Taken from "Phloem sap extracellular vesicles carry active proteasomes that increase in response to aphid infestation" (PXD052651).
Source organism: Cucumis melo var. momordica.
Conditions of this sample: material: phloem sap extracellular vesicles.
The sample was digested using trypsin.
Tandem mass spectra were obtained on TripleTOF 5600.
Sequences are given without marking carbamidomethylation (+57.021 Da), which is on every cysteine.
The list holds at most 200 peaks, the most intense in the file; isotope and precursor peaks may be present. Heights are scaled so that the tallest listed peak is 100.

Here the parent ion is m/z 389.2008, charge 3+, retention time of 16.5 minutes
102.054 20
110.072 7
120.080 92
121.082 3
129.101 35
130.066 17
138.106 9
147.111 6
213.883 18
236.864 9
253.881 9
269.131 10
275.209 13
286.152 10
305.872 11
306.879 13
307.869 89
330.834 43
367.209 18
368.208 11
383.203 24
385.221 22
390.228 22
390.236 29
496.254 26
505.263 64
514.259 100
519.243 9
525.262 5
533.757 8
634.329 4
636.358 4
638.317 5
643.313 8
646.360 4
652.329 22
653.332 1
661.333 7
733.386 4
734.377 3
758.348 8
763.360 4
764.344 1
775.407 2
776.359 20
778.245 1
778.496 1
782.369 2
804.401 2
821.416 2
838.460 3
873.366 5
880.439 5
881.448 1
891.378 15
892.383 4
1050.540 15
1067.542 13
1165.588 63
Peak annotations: a1 (102.054); imm. F (120.080); imm. F iso1 (121.082); y1-H2O (129.101); y2(2+) (138.106); y1 (147.111); y2 (275.209); b2 (286.152); b3-H2O (367.209); precursor-H2O(3+) (383.203); b3 (385.221); b4-H2O (496.254); y4 (505.263); b4 (514.259); y5-H2O (634.329); b5-H2O (643.313); y5 (652.329); y5 iso1 (653.332); b5 (661.333); b6-H2O (758.348); y6-H2O (763.360); y6-NH3 (764.344); b6 (776.359); b7-H2O (873.366); y7 (880.439); y7 iso1 (881.448); b7 (891.378); b7 iso1 (892.383); precursor (1165.588)
Candidate sequences:
1. ERVEFDDKK [0.99]
Mods: none; Elemental formula: C50H80N14O18; Calculated monoisotopic mass: 1164.5775 Da; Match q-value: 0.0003; Protein: MLP-like protein 328 (E5676_scaffold157G00220, A0A5D3C7D7); Species: Cucumis melo